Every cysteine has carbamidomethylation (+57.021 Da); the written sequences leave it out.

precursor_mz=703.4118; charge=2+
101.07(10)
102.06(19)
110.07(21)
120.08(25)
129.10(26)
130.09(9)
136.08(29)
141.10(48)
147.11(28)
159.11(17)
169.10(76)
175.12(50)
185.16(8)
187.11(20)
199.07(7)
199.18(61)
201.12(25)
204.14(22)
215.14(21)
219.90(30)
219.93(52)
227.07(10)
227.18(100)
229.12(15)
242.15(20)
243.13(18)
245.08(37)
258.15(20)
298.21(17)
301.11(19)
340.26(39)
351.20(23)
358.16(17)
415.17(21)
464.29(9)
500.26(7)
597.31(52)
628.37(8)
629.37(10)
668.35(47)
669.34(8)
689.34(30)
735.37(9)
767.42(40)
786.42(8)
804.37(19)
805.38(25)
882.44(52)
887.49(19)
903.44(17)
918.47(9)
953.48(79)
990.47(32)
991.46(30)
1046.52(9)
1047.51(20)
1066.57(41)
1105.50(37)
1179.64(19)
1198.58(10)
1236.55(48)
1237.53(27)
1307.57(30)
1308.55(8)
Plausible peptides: {"LIILADVAPTSHR": "99%"}
Modifications: none; Formula: C63H108N18O18; Mass error: +0.1 ppm; Protein match: leucine--tRNA ligase (LeuRS-m, Q9VZ82); Position in protein: 610-622; Order taken from the database: T10-H12
Assignments: 110.07 is H immonium; 175.12 is y1; 199.18 is a2; 227.18 is b2; 298.21 is internal ILA; 340.26 is b3; 500.26 is y4; 597.31 is y5; 668.35 is y6; 767.42 is y7; 882.44 is y8; 953.48 is y9; 1066.57 is y10; 1179.64 is y11

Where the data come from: The analysed material came from Drosophila melanogaster. Proteins were proteolysed with trypsin. Precursors were fragmented using HCD; instrument: Q Exactive HF.